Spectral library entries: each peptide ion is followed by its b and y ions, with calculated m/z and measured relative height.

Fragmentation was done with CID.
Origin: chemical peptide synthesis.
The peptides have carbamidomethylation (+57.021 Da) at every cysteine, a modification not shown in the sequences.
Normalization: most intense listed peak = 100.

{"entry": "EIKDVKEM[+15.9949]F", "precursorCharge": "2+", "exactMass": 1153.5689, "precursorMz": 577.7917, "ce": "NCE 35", "mz_array": [313.122, 357.213, 371.229, 421.735, 442.164, 456.728, 486.256, 495.252, 570.259, 585.324, 669.328, 713.419, 784.355, 842.462], "intensity_array": [16, 5, 22, 3, 11, 5, 92, 32, 49, 32, 100, 22, 62, 16], "annotation": ["y2", "b6^2", "b3", "b7^2", "y3", "y7^2", "b4", "b8^2", "y4", "b5", "y5", "b6", "y6", "b7"]}

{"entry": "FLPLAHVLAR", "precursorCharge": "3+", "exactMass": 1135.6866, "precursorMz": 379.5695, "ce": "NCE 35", "mz_array": [261.160, 438.774], "intensity_array": [13, 100], "annotation": ["b2", "y8^2"]}

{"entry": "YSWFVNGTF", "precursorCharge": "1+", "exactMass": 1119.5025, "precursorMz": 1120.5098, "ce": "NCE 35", "mz_array": [324.155, 437.182, 438.198, 537.267, 584.250, 683.319, 684.335, 797.362, 854.383, 870.414, 955.431], "intensity_array": [2, 7, 3, 14, 16, 40, 18, 30, 35, 30, 100], "annotation": ["y3", "b3", "y4", "y5", "b4", "b5", "y6", "b6", "b7", "y7", "b8"]}

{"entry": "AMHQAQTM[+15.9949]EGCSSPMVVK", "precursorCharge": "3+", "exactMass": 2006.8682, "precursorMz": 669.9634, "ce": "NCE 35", "mz_array": [246.181, 287.175, 334.153, 340.144, 345.250, 454.222, 458.194, 468.202, 476.290, 482.733, 522.716, 539.240, 547.254, 551.226, 573.343, 620.772, 631.242, 660.375, 718.274, 735.325, 747.407, 766.800, 768.346, 770.844, 832.320, 834.873, 881.854, 903.403, 907.438, 915.381, 931.389, 964.459, 1044.424, 1093.502, 1101.445, 1240.537], "intensity_array": [16, 2, 2, 7, 6, 12, 13, 8, 2, 7, 38, 17, 12, 37, 56, 25, 56, 100, 17, 9, 94, 1, 27, 6, 9, 6, 71, 6, 54, 16, 84, 57, 10, 30, 13, 2], "annotation": ["y2", "y5^2", "b6^2", "b3", "y3", "y8^2", "b8^2", "b4", "y4", "y9^2", "b9^2", "b5", "y10^2", "b10^2", "y5", "y11^2", "b11^2", "y6", "b13^2", "y13^2", "y7", "b14^2", "b7", "y14^2", "b15^2", "y15^2", "b16^2", "y16^2", "y8", "b8", "b17^2", "y9", "b9", "y10", "b10", "y11"]}